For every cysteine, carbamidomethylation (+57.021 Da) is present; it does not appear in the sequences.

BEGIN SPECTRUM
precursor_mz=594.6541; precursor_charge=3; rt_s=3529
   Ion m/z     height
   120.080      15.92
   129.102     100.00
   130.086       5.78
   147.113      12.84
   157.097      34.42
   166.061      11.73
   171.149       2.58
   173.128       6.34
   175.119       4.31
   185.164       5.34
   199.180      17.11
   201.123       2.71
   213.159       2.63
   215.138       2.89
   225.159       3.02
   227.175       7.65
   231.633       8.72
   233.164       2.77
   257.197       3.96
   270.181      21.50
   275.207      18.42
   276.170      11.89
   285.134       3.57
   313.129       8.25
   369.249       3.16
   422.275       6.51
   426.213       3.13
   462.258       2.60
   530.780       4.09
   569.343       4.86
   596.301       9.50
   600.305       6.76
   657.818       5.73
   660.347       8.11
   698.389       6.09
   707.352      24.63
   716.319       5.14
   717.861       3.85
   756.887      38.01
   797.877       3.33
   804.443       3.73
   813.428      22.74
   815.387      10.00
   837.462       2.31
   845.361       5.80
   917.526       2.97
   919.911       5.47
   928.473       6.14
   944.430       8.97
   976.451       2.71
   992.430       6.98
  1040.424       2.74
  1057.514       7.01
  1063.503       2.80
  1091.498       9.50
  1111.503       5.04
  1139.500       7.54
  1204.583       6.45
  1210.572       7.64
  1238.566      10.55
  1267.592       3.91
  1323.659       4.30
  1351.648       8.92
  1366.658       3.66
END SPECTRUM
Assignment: [Carbamyl]-LLVVDRETDEFFKK
Estimated probability: 99%
Chemical formula: C81H128N20O25; Monoisotopic mass: 1780.9360 Da; Share of listed intensity explained: 54%; Cleavages seen: 10 of 13; From protein: Na(+)/H(+) exchange regulatory cofactor NHE-RF1 (NHERF1, O14745); Position in protein: 228-241; Precursor neutral mass: 1780.940 Da; Stretches of unproven order: R6-D9
Fragment assignments: {"120.080": "imm(F)", "129.102": "a1", "130.086": "y1-NH3", "147.113": "y1", "157.097": "b1", "185.164": "int LV-CO", "213.159": "int LV", "257.197": "y2-H2O", "270.181": "b2", "275.207": "y2", "276.170": "int FK", "369.249": "b3", "422.275": "y3", "569.343": "y4", "600.305": "y9^2", "657.818": "y10^2", "698.389": "y5", "707.352": "y11^2", "756.887": "y12^2"}

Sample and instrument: Material from Homo sapiens was analysed. The sample: clinical group: histologically normal; time: fetal; material: testis; extract: basic reversed-phase peptide fractionation; method: basic reversed-phase fractionation, LTQ Orbitrap Elite; fraction: 12. Protease used: trypsin. Ion dissociation was performed by HCD.